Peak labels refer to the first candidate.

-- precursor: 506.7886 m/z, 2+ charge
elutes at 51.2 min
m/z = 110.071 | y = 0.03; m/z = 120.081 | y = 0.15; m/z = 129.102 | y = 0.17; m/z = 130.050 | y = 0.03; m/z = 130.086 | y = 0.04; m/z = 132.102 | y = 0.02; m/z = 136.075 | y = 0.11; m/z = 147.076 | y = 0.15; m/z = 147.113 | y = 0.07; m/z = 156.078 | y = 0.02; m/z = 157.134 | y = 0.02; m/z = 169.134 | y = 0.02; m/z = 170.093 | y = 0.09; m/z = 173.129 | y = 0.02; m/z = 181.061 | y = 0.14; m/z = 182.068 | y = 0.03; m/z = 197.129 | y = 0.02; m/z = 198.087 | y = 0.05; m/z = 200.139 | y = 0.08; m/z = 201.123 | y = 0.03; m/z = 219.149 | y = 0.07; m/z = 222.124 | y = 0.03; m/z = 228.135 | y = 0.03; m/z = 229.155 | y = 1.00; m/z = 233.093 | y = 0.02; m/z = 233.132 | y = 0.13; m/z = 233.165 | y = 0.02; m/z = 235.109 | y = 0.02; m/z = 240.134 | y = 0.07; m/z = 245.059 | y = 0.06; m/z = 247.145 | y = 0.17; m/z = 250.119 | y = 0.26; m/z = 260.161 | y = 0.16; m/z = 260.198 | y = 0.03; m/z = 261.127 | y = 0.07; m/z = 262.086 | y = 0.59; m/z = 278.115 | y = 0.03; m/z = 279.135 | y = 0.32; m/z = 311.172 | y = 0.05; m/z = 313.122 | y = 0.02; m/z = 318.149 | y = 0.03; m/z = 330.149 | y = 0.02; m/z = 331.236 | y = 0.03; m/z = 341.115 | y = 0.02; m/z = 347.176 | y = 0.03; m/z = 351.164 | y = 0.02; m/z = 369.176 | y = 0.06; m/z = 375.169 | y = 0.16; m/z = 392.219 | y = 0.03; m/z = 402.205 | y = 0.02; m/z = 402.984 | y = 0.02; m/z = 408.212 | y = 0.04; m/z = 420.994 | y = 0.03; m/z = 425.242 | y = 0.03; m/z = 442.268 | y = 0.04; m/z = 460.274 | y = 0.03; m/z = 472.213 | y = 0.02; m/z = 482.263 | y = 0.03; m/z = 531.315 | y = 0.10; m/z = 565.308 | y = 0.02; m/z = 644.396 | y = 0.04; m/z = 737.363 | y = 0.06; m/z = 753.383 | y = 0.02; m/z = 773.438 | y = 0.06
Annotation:
- 147.113: y1 +K
- 260.198: y2 +L
- 331.236: y3 +A
- 460.274: y4 +E
- 531.315: y5 +A
- 644.396: y6 +I
- 773.438: y7 +E
- 240.134: b2 +(pyro)-QK
- 369.176: b3 +E
- 482.263: b4 +I
- 753.383: b7 +AEA
- 129.102: y1-H2O
- 130.086: y1-NH3
- 442.268: y4-H2O
- 222.124: b2-H2O
- 351.164: b3-H2O
Assignment: (pyro)-QKEIAEALK
Confidence: fairly confident
Elemental formula: C45H77N11O15 | Calculated mass: 1011.5601 Da | Bond coverage: 7 of 8 | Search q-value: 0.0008 | Organism: Danio rerio

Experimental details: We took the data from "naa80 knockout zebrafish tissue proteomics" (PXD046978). Sample source (organism): Danio rerio. Experimental condition: material: gut; genotype: wild type. Proteins were digested with trypsin. The peptide ions were fragmented by HCD; the mass spectrometer was Orbitrap Exploris 480.